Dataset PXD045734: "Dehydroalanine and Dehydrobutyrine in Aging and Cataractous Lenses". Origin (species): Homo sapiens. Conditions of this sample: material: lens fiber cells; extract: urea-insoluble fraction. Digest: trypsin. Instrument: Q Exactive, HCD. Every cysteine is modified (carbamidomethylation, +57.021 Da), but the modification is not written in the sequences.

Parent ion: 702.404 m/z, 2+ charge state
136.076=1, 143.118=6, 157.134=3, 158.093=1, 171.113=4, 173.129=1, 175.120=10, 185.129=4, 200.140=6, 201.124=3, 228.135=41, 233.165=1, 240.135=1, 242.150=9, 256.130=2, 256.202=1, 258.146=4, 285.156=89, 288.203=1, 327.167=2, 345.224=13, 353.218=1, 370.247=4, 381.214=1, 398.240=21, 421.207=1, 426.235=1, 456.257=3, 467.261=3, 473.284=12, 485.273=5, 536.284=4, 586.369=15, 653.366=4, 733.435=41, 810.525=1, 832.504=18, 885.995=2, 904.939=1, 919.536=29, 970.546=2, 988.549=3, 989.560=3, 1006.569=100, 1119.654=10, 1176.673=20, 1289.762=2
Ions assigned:
175.120 → y1+
288.203 → y2+
345.224 → y3+
473.284 → y4+
586.369 → y5+
733.435 → y6+
832.504 → y7+
919.536 → y8+
1006.569 → y9+
1119.654 → y10+
1176.673 → y11+
1289.762 → y12+
228.135 → b2+
285.156 → b3+
398.240 → b4+
485.273 → b5+
158.093 → y1-NH3+
456.257 → y4-NH3+
988.549 → y9-H2O+
467.261 → b5-H2O+
653.366 → b7-H2O+
200.140 → a2+
370.247 → a4+
143.118 → LG-CO internal
171.113 → LG internal
173.129 → IS-CO internal
201.124 → IS internal
240.135 → GIS-H2O internal
242.150 → LQ internal
258.146 → GIS internal
421.207 → SSVF internal
989.560 → y9-H2O+ 13C
Candidates:
1. [+43.0058]-ALGISSVFLQGLR, probable
Modified residues: carbamylation on the N-terminus | Calculated mass: 1402.7932 Da | Share of listed intensity explained: 94% | Backbone bonds with an ion: 12 of 12 | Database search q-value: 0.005 | From protein: Phakinin (BFSP2, Q13515) | Location: 77-89 | Neutral mass: 1402.793 Da | Residues whose order the peaks leave open: none